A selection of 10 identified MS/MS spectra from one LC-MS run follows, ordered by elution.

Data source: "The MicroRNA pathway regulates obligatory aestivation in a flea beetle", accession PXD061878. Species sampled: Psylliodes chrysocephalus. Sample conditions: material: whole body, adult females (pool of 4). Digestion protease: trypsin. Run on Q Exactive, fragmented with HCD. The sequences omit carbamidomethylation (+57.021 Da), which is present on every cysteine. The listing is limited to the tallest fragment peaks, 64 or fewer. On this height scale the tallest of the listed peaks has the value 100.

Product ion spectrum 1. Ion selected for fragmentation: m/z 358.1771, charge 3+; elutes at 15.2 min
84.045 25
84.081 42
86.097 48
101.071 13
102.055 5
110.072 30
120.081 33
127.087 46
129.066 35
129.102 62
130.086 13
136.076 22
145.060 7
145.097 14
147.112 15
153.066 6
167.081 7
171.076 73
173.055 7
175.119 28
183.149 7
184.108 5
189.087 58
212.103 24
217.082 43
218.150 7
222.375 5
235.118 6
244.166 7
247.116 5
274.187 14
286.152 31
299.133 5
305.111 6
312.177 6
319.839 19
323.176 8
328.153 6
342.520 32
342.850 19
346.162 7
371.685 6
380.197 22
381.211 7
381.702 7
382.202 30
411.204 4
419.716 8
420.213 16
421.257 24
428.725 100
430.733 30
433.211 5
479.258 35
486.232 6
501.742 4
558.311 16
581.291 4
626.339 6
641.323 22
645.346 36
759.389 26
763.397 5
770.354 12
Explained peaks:
* 175.12 = y1+
* 274.19 = y2+
* 421.26 = y3+
* 558.31 = y4+
* 645.35 = y5+
* 323.18 = y5++
* 759.39 = y6+
* 380.20 = y6++
* 428.73 = y7++
* 286.15 = y7+++
* 486.23 = y8++
* 217.08 = b2+
* 371.69 = y6-NH3++
* 419.72 = y7-H2O++
* 420.21 = y7-NH3++
* 189.09 = a2+
* 299.13 = internal PNS
* 110.07 = Imm-H
* 120.08 = Imm-F
Candidate: TDPNSHFVR 0.99

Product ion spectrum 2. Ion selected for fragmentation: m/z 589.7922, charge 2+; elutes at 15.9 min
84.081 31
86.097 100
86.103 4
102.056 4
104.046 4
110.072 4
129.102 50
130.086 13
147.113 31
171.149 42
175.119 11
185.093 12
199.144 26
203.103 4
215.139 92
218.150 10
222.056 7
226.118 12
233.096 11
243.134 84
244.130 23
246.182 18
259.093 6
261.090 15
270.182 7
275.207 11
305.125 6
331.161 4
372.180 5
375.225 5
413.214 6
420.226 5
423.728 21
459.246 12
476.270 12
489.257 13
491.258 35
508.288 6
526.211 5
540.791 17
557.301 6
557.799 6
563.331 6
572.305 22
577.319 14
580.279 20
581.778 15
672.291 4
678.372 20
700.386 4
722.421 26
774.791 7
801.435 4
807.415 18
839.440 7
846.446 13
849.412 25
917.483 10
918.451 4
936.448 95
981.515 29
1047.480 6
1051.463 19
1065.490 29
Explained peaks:
* 147.11 = y1+
* 246.18 = y2+
* 375.23 = y3+
* 476.27 = y4+
* 577.32 = y5+
* 678.37 = y6+
* 807.42 = y7+
* 936.45 = y8+
* 1065.49 = y9+
* 243.13 = b2+
* 372.18 = b3+
* 129.10 = y1-H2O+
* 130.09 = y1-NH3+
* 459.25 = y4-NH3+
* 918.45 = y8-H2O+
* 1047.48 = y9-H2O+
* 215.14 = a2+
* 185.09 = internal TT-H2O
* 203.10 = internal TT
* 259.09 = internal EE
* 84.08 = Imm-K-NH3
* 86.10 = Imm-L/I
* 102.06 = Imm-E
Candidate: IEEETTTEVK 0.99

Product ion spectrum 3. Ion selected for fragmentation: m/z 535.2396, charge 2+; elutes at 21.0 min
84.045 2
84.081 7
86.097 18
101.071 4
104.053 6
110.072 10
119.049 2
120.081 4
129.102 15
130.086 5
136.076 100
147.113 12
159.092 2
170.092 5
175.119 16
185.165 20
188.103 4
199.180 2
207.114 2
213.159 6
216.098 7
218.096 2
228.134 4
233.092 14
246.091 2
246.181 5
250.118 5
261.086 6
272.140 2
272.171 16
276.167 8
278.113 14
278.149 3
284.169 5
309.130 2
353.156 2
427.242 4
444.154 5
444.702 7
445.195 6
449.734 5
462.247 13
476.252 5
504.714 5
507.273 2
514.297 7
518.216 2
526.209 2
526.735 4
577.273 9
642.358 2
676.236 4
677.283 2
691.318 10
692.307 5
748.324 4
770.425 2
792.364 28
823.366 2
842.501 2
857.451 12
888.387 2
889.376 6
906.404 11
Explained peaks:
* 175.12 = y1+
* 276.17 = y2+
* 462.25 = y3+
* 577.27 = y4+
* 691.32 = y5+
* 792.36 = y6+
* 906.40 = y7+
* 278.11 = b2+
* 889.38 = y7-NH3+
* 444.70 = y7-H2O++
* 445.20 = y7-NH3++
* 261.09 = b2-NH3+
* 250.12 = a2+
* 188.10 = internal NT-CO
* 216.10 = internal NT
* 136.08 = Imm-Y
* 159.09 = Imm-W
Candidate: YNTNDWTR 0.99

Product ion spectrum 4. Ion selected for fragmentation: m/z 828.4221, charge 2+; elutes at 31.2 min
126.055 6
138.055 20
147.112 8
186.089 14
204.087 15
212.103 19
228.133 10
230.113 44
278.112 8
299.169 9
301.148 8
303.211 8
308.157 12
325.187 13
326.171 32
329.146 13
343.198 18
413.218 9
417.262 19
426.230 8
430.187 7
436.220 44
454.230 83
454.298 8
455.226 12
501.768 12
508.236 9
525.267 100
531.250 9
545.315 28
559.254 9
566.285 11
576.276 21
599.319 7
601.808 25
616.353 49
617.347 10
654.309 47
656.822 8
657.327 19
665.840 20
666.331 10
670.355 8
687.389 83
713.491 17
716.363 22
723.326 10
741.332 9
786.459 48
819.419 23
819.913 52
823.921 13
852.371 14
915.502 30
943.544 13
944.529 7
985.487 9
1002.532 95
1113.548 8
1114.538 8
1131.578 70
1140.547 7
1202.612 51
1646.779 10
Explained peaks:
* 147.11 = y1+
* 303.21 = y2+
* 417.26 = y3+
* 545.32 = y4+
* 616.35 = y5+
* 687.39 = y6+
* 786.46 = y7+
* 915.50 = y8+
* 1002.53 = y9+
* 501.77 = y9++
* 1131.58 = y10+
* 566.29 = y10++
* 1202.61 = y11+
* 601.81 = y11++
* 665.84 = y12++
* 716.36 = y13++
* 326.17 = b3+
* 454.23 = b4+
* 525.27 = b5+
* 654.31 = b6+
* 599.32 = y5-NH3+
* 1114.54 = y10-NH3+
* 657.33 = y12-NH3++
* 308.16 = b3-H2O+
* 436.22 = b4-H2O+
* 508.24 = b5-NH3+
* 723.33 = b7-H2O+
* 852.37 = b8-H2O+
* 819.42 = precursor-H2O++
* 819.91 = precursor-NH3++
* 212.10 = internal TQ-H2O
* 230.11 = internal TQ
* 301.15 = internal TQA
* 325.19 = internal LTQ-H2O
* 329.15 = internal QAE
* 343.20 = internal LTQ
Candidate: [Gln->pyro-Glu]-QLTQAESEVAAQNRK 0.99

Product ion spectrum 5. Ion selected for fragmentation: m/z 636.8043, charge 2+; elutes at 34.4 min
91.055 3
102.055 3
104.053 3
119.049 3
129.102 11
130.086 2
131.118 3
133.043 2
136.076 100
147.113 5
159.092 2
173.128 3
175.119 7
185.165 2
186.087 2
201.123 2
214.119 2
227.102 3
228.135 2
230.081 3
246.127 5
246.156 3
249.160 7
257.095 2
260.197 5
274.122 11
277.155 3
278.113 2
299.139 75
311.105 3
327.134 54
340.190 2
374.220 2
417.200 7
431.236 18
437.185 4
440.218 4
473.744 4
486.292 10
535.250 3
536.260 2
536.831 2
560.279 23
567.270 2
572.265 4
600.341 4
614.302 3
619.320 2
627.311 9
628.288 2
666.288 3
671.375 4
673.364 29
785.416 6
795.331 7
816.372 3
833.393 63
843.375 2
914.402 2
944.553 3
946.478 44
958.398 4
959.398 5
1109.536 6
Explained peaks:
* 175.12 = y1+
* 246.16 = y2+
* 431.24 = y4+
* 560.28 = y5+
* 673.36 = y6+
* 833.39 = y7+
* 417.20 = y7++
* 946.48 = y8+
* 473.74 = y8++
* 1109.54 = y9+
* 327.13 = b2+
* 440.22 = b3+
* 816.37 = y7-NH3+
* 299.14 = a2+
* 628.29 = precursor-NH3++
* 186.09 = internal GQ
* 246.13 = internal IC-CO
* 249.16 = internal YI-CO
* 274.12 = internal IC
* 277.16 = internal YI
* 437.19 = internal YIC
* 102.06 = Imm-E
* 133.04 = Imm-C(cam)
* 136.08 = Imm-Y
Candidate: YYICLEGQAR 0.99

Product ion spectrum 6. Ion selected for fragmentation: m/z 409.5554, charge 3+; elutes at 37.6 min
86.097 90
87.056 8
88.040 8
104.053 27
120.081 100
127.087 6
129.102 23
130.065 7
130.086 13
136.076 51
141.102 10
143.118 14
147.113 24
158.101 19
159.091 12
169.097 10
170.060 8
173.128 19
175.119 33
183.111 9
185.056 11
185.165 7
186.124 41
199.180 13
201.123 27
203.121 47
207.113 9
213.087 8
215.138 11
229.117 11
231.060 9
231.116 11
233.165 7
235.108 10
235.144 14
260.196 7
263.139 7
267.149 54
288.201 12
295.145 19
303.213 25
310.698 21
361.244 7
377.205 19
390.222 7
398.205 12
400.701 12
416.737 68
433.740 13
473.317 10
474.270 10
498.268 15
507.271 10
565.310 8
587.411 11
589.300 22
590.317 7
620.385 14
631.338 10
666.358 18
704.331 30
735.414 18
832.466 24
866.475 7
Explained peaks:
* 175.12 = y1+
* 303.21 = y2+
* 565.31 = y4+
* 666.36 = y5+
* 390.22 = y6++
* 866.48 = y7+
* 433.74 = y7++
* 507.27 = y8++
* 498.27 = y8-H2O++
* 87.06 = a1+
* 186.12 = a2+
* 86.10 = Imm-L/I
* 88.04 = Imm-D
* 120.08 = Imm-F
Candidate: NVFSLTFDKR 0.99

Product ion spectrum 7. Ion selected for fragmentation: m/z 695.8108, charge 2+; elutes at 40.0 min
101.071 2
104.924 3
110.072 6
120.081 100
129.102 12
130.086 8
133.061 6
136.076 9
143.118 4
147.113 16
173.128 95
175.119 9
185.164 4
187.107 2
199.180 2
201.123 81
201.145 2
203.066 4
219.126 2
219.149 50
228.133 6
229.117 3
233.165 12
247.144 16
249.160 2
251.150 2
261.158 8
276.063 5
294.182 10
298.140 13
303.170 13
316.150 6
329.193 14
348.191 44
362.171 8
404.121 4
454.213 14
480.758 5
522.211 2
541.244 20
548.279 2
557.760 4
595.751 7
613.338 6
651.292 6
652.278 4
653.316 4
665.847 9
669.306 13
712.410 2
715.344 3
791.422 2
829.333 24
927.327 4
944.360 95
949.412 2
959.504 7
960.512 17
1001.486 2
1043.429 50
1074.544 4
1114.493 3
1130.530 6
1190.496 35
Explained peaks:
* 147.11 = y1+
* 294.18 = y2+
* 454.21 = y3+
* 541.24 = y4+
* 669.31 = y5+
* 829.33 = y6+
* 944.36 = y7+
* 1043.43 = y8+
* 1190.50 = y9+
* 595.75 = y9++
* 201.12 = b2+
* 348.19 = b3+
* 129.10 = y1-H2O+
* 130.09 = y1-NH3+
* 651.29 = y5-H2O+
* 652.28 = y5-NH3+
* 927.33 = y7-NH3+
* 173.13 = a2+
* 219.15 = internal FV-CO
* 233.17 = internal LF-CO
* 247.14 = internal FV
* 261.16 = internal LF
* 276.06 = internal DC
* 362.17 = internal FVD
* 404.12 = internal DCQ
* 101.07 = Imm-Q
* 120.08 = Imm-F
Candidate: SLFVDCQSCFK 0.99

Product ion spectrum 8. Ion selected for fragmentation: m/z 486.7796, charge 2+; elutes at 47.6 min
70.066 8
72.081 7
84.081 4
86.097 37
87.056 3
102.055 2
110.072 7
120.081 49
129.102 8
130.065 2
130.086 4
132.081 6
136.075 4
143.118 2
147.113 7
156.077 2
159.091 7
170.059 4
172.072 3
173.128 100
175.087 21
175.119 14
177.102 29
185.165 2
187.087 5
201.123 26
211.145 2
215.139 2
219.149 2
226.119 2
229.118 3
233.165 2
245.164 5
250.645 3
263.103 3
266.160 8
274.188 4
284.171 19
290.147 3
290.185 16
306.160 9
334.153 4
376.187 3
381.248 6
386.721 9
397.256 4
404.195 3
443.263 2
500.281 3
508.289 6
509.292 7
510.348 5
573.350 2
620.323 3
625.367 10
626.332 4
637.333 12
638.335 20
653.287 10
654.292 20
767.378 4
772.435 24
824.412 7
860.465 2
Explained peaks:
* 147.11 = y1+
* 284.17 = y2+
* 397.26 = y3+
* 625.37 = y5+
* 772.44 = y6+
* 386.72 = y6++
* 443.26 = y7++
* 201.12 = b2+
* 129.10 = y1-H2O+
* 130.09 = y1-NH3+
* 266.16 = y2-H2O+
* 173.13 = a2+
* 229.12 = internal DL
* 263.10 = internal FD
* 376.19 = internal LFD
* 84.08 = Imm-K-NH3
* 86.10 = Imm-L/I
* 110.07 = Imm-H
* 120.08 = Imm-F
Candidate: SLFDLIHK 0.99

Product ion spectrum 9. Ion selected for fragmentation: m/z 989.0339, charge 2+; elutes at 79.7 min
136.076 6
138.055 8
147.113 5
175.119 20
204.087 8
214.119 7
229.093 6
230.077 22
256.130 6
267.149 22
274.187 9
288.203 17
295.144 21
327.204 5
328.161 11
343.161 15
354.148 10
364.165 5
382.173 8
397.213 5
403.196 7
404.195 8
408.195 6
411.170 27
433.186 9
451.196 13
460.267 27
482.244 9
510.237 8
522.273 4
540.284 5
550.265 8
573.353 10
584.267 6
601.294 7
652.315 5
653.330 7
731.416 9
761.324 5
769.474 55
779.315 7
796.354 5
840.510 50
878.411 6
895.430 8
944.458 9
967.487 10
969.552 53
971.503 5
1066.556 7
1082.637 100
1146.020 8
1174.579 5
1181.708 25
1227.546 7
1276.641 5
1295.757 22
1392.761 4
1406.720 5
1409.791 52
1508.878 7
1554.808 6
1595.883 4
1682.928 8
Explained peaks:
* 175.12 = y1+
* 274.19 = y2+
* 460.27 = y3+
* 573.35 = y4+
* 769.47 = y6+
* 840.51 = y7+
* 969.55 = y8+
* 1082.64 = y9+
* 1181.71 = y10+
* 1295.76 = y11+
* 1409.79 = y12+
* 1595.88 = y14+
* 1682.93 = y15+
* 295.14 = b2+
* 382.17 = b3+
* 895.43 = b8+
* 1392.76 = y12-NH3+
* 364.17 = b3-H2O+
* 451.20 = b4-H2O+
* 550.27 = b5-H2O+
* 878.41 = b8-NH3+
* 267.15 = a2+
* 214.12 = internal VN
* 229.09 = internal NN
* 327.20 = internal NVL
* 328.16 = internal VNN
Candidate: FFSSVNNVLEAPVIWVR 0.99

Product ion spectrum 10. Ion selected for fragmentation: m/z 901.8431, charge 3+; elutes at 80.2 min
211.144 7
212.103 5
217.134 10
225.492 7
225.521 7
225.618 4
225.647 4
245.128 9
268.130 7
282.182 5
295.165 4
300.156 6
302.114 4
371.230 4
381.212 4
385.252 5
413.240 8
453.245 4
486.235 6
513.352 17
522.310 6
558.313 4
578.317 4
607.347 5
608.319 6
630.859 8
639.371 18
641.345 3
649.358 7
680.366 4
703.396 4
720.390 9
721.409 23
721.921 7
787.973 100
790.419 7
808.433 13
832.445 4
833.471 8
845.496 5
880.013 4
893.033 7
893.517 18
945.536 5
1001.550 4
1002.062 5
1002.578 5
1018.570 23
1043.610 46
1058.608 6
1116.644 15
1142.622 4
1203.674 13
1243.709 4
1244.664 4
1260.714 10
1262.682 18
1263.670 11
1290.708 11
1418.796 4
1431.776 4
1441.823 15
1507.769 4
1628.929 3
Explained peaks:
* 578.32 = y6+
* 649.36 = y7+
* 720.39 = y8+
* 833.47 = y9+
* 1043.61 = y11+
* 522.31 = y11++
* 1243.71 = y13+
* 1441.82 = y15+
* 608.32 = b5+
* 721.41 = b6+
* 808.43 = b7+
* 453.25 = b8++
* 1018.57 = b9+
* 558.31 = b10++
* 1262.68 = b11+
* 680.37 = b12++
* 703.40 = b6-H2O+
* 790.42 = b7-H2O+
* 1001.55 = b9-NH3+
* 1244.66 = b11-H2O+
Candidate: THQQLLSPLPFPTSLPLLAASVASSK 0.99